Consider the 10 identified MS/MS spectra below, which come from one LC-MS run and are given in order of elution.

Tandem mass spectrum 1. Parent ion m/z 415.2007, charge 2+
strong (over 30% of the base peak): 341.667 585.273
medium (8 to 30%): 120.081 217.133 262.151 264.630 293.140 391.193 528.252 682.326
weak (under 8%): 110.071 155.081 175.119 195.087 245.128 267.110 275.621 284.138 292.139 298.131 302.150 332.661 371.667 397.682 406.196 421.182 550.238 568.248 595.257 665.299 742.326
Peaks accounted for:
| m/z | ion |
|---|---|
| 110.071 | immonium H |
| 120.081 | immonium F |
| 155.081 | internal PG |
| 175.119 | y1 |
| 195.087 | internal GH |
| 217.133 | a2 |
| 245.128 | b2 |
| 262.151 | y2 |
| 264.630 | y4²⁺ |
| 267.110 | internal HE |
| 275.621 | b5-H2O²⁺ |
| 284.138 | b3-H2O |
| 292.139 | internal PGH |
| 293.140 | y5²⁺ |
| 302.150 | b3 |
| 332.661 | y6-H2O²⁺ |
| 341.667 | y6²⁺ |
| 391.193 | y3 |
| 406.196 | precursor-H2O²⁺ |
| 421.182 | internal PGHE |
| 528.252 | y4 |
| 550.238 | b5-H2O |
| 568.248 | b5 |
| 585.273 | y5 |
| 665.299 | y6-NH3 |
| 682.326 | y6 |
Best match: FPGHESR (confidence 99%)

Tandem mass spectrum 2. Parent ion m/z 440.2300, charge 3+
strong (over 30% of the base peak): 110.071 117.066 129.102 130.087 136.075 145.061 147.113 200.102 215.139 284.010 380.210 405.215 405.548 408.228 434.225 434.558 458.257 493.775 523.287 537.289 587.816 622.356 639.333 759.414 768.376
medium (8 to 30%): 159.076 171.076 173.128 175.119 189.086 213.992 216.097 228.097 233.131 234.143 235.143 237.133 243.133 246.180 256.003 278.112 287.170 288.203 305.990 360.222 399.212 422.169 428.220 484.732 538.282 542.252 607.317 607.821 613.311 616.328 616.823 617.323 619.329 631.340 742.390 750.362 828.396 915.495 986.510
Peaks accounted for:
| m/z | ion |
|---|---|
| 110.071 | immonium H |
| 117.066 | a2 |
| 129.102 | y1-H2O |
| 130.087 | y1-NH3 |
| 136.075 | immonium Y |
| 145.061 | b2 |
| 147.113 | y1 |
| 159.076 | internal GT |
| 171.076 | internal TS-H2O |
| 189.086 | internal TS |
| 216.097 | internal SAG |
| 228.097 | b3-H2O |
| 237.133 | internal VH |
| 246.180 | y2 |
| 278.112 | internal YN |
| 360.222 | y3 |
| 380.210 | y6²⁺ |
| 434.225 | precursor-H2O³⁺ |
| 434.558 | precursor-NH3³⁺ |
| 458.257 | y8²⁺ |
| 493.775 | y9²⁺ |
| 523.287 | y4 |
| 537.289 | y10²⁺ |
| 542.252 | b7-H2O |
| 587.816 | y11²⁺ |
| 607.317 | y12-H2O²⁺ |
| 607.821 | y12-H2O²⁺+i |
| 616.328 | y12²⁺ |
| 622.356 | y5 |
| 742.390 | y6-NH3 |
| 759.414 | y6 |
| 915.495 | y8 |
Best match: SGTSAGVHVYNVK (confidence 99%)

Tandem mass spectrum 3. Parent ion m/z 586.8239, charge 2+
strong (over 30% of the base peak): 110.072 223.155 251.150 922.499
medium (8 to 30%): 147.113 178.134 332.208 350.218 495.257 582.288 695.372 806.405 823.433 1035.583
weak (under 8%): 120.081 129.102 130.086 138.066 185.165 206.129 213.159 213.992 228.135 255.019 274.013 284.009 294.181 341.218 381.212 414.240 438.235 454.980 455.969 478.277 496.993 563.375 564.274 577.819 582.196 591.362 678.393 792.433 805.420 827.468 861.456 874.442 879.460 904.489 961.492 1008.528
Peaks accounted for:
| m/z | ion |
|---|---|
| 110.072 | immonium H |
| 120.081 | immonium F |
| 129.102 | y1-H2O |
| 130.086 | y1-NH3 |
| 147.113 | y1 |
| 185.165 | internal IV-CO |
| 213.159 | internal IV |
| 223.155 | a2 |
| 228.135 | internal VQ |
| 251.150 | b2 |
| 294.181 | y2 |
| 332.208 | b3-H2O |
| 341.218 | internal IVQ |
| 350.218 | b3 |
| 381.212 | y3 |
| 438.235 | y4 |
| 478.277 | b4 |
| 495.257 | y5 |
| 564.274 | y6-H2O |
| 577.819 | precursor-H2O²⁺ |
| 582.288 | y6 |
| 591.362 | b5 |
| 678.393 | b6 |
| 695.372 | y7 |
| 792.433 | b8 |
| 805.420 | y8-H2O |
| 806.405 | y8-NH3 |
| 823.433 | y8 |
| 861.456 | b9-H2O |
| 879.460 | b9 |
| 904.489 | y9-H2O |
| 922.499 | y9 |
| 1008.528 | b10-H2O |
| 1035.583 | y10 |
Best match: HIVQLSGGSFK (confidence 99%)

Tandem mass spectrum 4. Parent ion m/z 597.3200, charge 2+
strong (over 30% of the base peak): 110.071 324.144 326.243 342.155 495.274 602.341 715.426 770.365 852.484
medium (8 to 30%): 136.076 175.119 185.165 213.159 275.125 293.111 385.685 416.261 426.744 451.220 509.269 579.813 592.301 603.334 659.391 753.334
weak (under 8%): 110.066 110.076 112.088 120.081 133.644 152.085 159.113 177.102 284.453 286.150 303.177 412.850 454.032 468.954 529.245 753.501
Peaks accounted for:
| m/z | ion |
|---|---|
| 110.071 | immonium H |
| 112.088 | immonium R-NH3 |
| 120.081 | immonium F |
| 175.119 | y1 |
| 177.102 | a2 |
| 275.125 | internal HH |
| 286.150 | y2-NH3 |
| 303.177 | y2 |
| 324.144 | b3-H2O |
| 342.155 | b3 |
| 416.261 | y3 |
| 426.744 | y6²⁺ |
| 495.274 | y7²⁺ |
| 592.301 | b5 |
| 602.341 | y4 |
| 715.426 | y5 |
| 852.484 | y6 |
Best match: GFHHLWLQR (confidence 99%)

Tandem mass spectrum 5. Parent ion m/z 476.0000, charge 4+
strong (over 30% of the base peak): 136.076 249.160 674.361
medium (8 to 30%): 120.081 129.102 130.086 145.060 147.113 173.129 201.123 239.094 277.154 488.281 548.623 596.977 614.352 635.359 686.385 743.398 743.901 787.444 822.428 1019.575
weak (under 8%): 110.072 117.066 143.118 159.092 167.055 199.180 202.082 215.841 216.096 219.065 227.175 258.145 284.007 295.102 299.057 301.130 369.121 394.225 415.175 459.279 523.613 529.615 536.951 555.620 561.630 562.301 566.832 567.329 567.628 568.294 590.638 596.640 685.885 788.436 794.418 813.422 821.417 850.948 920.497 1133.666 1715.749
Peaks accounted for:
| m/z | ion |
|---|---|
| 110.072 | immonium H |
| 120.081 | immonium F |
| 129.102 | y1-H2O |
| 130.086 | y1-NH3 |
| 147.113 | y1 |
| 173.129 | a2 |
| 201.123 | b2 |
| 202.082 | internal SGG |
| 216.096 | internal GGT |
| 258.145 | b3 |
| 529.615 | y13³⁺ |
| 548.623 | y14³⁺ |
| 566.832 | y9²⁺ |
| 567.329 | y9²⁺+i |
| 567.628 | y15³⁺ |
| 596.640 | y16³⁺ |
| 596.977 | y16³⁺+i |
| 635.359 | y10²⁺ |
| 685.885 | y11²⁺ |
| 743.398 | y12²⁺ |
| 743.901 | y12²⁺+i |
| 813.422 | b15²⁺ |
| 822.428 | y14²⁺ |
| 850.948 | y15²⁺ |
| 920.497 | y7 |
| 1019.575 | y8 |
Best match: ISGGTDTHLVFRPLMEK (confidence 90%)

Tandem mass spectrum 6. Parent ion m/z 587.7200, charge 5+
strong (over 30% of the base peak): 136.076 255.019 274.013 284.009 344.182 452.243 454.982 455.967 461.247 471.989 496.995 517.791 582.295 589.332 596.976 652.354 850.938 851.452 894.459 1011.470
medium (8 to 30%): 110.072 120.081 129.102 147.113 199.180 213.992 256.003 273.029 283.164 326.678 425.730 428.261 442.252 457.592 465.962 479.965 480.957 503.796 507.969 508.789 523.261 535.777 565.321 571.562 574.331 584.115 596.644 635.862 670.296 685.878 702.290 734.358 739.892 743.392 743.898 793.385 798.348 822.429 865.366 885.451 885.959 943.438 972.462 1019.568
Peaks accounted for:
| m/z | ion |
|---|---|
| 110.072 | immonium H |
| 120.081 | immonium F |
| 129.102 | y1-H2O |
| 147.113 | y1 |
| 283.164 | b5²⁺ |
| 326.678 | b6²⁺ |
| 425.730 | b8²⁺ |
| 428.261 | b4 |
| 452.243 | b9-H2O²⁺ |
| 457.592 | y11³⁺ |
| 461.247 | b9²⁺ |
| 508.789 | b10-H2O²⁺ |
| 517.791 | b10²⁺ |
| 565.321 | b5 |
| 574.331 | b11²⁺ |
| 584.115 | precursor-H2O⁵⁺ |
| 596.644 | y16³⁺ |
| 652.354 | b6 |
| 685.878 | y11²⁺ |
| 743.392 | y12²⁺ |
| 743.898 | y12²⁺+i |
| 822.429 | y14²⁺ |
| 850.938 | y15²⁺ |
| 885.451 | y16-H2O²⁺ |
| 885.959 | y16-H2O²⁺+i |
| 894.459 | y16²⁺ |
| 1019.568 | y8 |
Best match: RTVAHSPTALISGGTDTHLVFRPLMEK (confidence 99%)

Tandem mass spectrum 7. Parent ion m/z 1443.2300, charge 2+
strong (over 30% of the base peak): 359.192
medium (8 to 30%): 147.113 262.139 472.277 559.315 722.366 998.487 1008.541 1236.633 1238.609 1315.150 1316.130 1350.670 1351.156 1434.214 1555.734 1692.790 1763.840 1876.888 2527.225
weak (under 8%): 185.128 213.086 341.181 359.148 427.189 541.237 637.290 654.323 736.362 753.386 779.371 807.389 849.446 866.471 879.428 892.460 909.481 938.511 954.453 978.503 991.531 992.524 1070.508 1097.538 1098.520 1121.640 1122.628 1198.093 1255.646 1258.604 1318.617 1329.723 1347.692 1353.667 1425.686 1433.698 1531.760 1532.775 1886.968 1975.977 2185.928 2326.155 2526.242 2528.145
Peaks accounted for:
| m/z | ion |
|---|---|
| 147.113 | y1 |
| 185.128 | b2 |
| 213.086 | internal PD |
| 262.139 | y2 |
| 341.181 | y3-H2O |
| 359.192 | y3 |
| 472.277 | y4 |
| 541.237 | internal PNTNN |
| 559.315 | y5 |
| 654.323 | internal PNTNNL |
| 722.366 | y6 |
| 779.371 | b8-NH3 |
| 892.460 | b9-NH3 |
| 909.481 | b9 |
| 991.531 | b10-NH3 |
| 998.487 | y8 |
| 1008.541 | b10 |
| 1097.538 | y9 |
| 1121.640 | b11 |
| 1198.093 | b22-H2O²⁺ |
| 1315.150 | y23²⁺ |
| 1329.723 | b13 |
| 1350.670 | y24²⁺ |
| 1353.667 | y11 |
| 1433.698 | precursor-H2O²⁺ |
| 1434.214 | precursor-NH3²⁺ |
| 1531.760 | b15 |
| 1532.775 | b15+i |
| 1555.734 | y13 |
| 1692.790 | y14 |
| 1763.840 | y15 |
| 1876.888 | y16 |
| 1886.968 | b18 |
| 1975.977 | y17 |
| 2326.155 | b21 |
| 2526.242 | b23 |
| 2527.225 | b23+i |
Best match: AIAPNTNNLVIAHSDQQVFEYSIPDK isolated at M+1 (confidence 90%)

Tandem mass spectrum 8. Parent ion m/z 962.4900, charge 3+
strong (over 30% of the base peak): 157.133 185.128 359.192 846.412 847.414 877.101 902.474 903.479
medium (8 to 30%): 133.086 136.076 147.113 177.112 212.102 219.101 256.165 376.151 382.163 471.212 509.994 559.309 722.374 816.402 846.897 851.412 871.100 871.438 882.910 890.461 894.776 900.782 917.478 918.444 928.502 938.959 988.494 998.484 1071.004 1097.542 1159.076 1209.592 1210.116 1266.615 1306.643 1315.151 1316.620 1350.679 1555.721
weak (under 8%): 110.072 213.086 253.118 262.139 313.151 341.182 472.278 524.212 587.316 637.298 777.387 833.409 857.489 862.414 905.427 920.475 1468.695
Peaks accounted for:
| m/z | ion |
|---|---|
| 110.072 | immonium H |
| 136.076 | immonium Y |
| 147.113 | y1 |
| 157.133 | a2 |
| 185.128 | b2 |
| 212.102 | internal PN |
| 213.086 | internal PD |
| 256.165 | b3 |
| 262.139 | y2 |
| 313.151 | internal PNT |
| 341.182 | y3-H2O |
| 359.192 | y3 |
| 472.278 | y4 |
| 559.309 | y5 |
| 722.374 | y6 |
| 833.409 | y7-H2O |
| 846.897 | y14²⁺ |
| 851.412 | y7 |
| 877.101 | y23³⁺ |
| 900.782 | y24³⁺ |
| 938.959 | y16²⁺ |
| 988.494 | y17²⁺ |
| 998.484 | y8 |
| 1097.542 | y9 |
| 1159.076 | y20²⁺ |
| 1209.592 | y21²⁺ |
| 1266.615 | y22²⁺ |
| 1306.643 | y23-NH3²⁺ |
| 1315.151 | y23²⁺ |
| 1350.679 | y24²⁺ |
| 1468.695 | y12 |
| 1555.721 | y13 |
Best match: AIAPNTNNLVIAHSDQQVFEYSIPDK isolated at M+1 (confidence 90%)

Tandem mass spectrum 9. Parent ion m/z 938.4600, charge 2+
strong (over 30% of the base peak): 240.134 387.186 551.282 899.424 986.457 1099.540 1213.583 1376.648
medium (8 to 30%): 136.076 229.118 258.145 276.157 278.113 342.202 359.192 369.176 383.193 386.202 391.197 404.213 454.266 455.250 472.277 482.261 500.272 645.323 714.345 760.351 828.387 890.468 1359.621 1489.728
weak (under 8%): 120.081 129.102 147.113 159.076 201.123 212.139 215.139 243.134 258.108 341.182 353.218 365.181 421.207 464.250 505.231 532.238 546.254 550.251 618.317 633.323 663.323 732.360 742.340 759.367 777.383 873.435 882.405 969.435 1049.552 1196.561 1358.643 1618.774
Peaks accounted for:
| m/z | ion |
|---|---|
| 120.081 | immonium F |
| 129.102 | y1-H2O |
| 136.076 | immonium Y |
| 147.113 | y1 |
| 159.076 | b2 |
| 201.123 | internal TV |
| 215.139 | internal EI-CO |
| 229.118 | internal VE |
| 240.134 | b3-H2O |
| 243.134 | internal EI |
| 258.108 | internal QE |
| 258.145 | b3 |
| 276.157 | y2 |
| 278.113 | internal YN |
| 342.202 | internal VEI |
| 359.192 | a4 |
| 369.176 | b4-H2O |
| 386.202 | y3-H2O |
| 387.186 | b4 |
| 391.197 | internal IYN |
| 404.213 | y3 |
| 472.277 | a5 |
| 482.261 | b5-H2O |
| 500.272 | b5 |
| 551.282 | y4 |
| 645.323 | b6-H2O |
| 714.345 | y5 |
| 759.367 | b7-H2O |
| 760.351 | b7-NH3 |
| 777.383 | b7 |
| 828.387 | y6 |
| 873.435 | b8-NH3 |
| 882.405 | y7-NH3 |
| 890.468 | b8 |
| 899.424 | y7 |
| 969.435 | y8-NH3 |
| 986.457 | y8 |
| 1099.540 | y9 |
| 1196.561 | y10-NH3 |
| 1213.583 | y10 |
| 1358.643 | y11-H2O |
| 1359.621 | y11-NH3 |
| 1376.648 | y11 |
| 1489.728 | y12 |
| 1618.774 | y13 |
Best match: GTVEIYNLSANYFQEK (confidence 99%)

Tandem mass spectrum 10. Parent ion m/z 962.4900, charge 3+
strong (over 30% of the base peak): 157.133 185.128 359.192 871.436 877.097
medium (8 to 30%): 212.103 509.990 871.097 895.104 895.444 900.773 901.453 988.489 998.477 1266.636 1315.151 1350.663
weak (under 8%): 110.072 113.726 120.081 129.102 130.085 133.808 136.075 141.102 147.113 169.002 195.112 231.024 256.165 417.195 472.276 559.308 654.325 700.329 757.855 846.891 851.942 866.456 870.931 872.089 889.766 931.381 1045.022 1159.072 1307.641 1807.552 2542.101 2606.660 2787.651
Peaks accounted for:
| m/z | ion |
|---|---|
| 110.072 | immonium H |
| 120.081 | immonium F |
| 129.102 | y1-H2O |
| 130.085 | y1-NH3 |
| 136.075 | immonium Y |
| 147.113 | y1 |
| 157.133 | a2 |
| 185.128 | b2 |
| 212.103 | internal PN |
| 256.165 | b3 |
| 359.192 | y3 |
| 472.276 | y4 |
| 559.308 | y5 |
| 846.891 | y14²⁺ |
| 877.097 | y23³⁺ |
| 900.773 | y24³⁺ |
| 988.489 | y17²⁺ |
| 998.477 | y8 |
| 1045.022 | y18²⁺ |
| 1159.072 | y20²⁺ |
| 1315.151 | y23²⁺ |
| 1350.663 | y24²⁺ |
Best match: AIAPNTNNLVIAHSDQQVFEYSIPDK isolated at M+1 (confidence 90%)

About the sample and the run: Sample: Homo sapiens. Fragmented using HCD.